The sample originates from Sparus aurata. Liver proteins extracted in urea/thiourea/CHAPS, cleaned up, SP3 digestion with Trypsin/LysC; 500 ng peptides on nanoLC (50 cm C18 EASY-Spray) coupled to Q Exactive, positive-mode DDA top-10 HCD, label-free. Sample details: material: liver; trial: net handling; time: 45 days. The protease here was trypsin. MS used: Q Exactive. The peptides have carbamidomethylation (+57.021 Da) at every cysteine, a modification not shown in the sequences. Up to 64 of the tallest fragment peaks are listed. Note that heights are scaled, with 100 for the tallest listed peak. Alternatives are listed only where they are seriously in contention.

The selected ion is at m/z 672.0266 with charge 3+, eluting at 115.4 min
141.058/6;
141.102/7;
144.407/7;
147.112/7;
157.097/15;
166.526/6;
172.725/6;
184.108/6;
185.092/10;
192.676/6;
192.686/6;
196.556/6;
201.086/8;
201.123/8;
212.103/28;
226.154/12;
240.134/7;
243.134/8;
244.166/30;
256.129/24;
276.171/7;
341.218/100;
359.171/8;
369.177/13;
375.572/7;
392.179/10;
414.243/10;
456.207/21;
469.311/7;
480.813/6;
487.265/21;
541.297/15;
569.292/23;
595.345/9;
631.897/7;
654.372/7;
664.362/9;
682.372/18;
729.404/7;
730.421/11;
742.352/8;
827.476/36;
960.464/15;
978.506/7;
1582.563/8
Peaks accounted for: 147.112 is y(1); 244.166 is y(2); 341.218 is y(3); 469.311 is y(4); 730.421 is y(6); 827.476 is y(7); 414.243 is y(7) 2+; 185.092 is b(2); 256.129 is b(3); 456.207 is b(5); 569.292 is b(6); 682.372 is b(7); 960.464 is b(9); 226.154 is y(2)-H2O; 664.362 is b(7)-H2O; 157.097 is a(2); 541.297 is a(6); 184.108 is int NP-CO; 201.086 is int AE; 212.103 is int NP; 240.134 is int PAA; 243.134 is int EL; 276.171 is int FK; 359.171 is int PNF; 369.177 is int PAAE; 392.179 is int LYD; 487.265 is int PNFK; 595.345 is int PAAELL
ID: SPAAELLYDINPNFKPPK - confident, 98%
Mods: none
Theoretical neutral mass: 2013.0571 Da
Explained intensity: 81%
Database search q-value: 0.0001
Source protein: Asparagine--tRNA ligase, cytoplasmic (NARS1, A0A671V220)
Location: 397-414
Residues whose order the peaks leave open: S1-P2, A4-E5, Y8-D9, I10-N11, N13-F14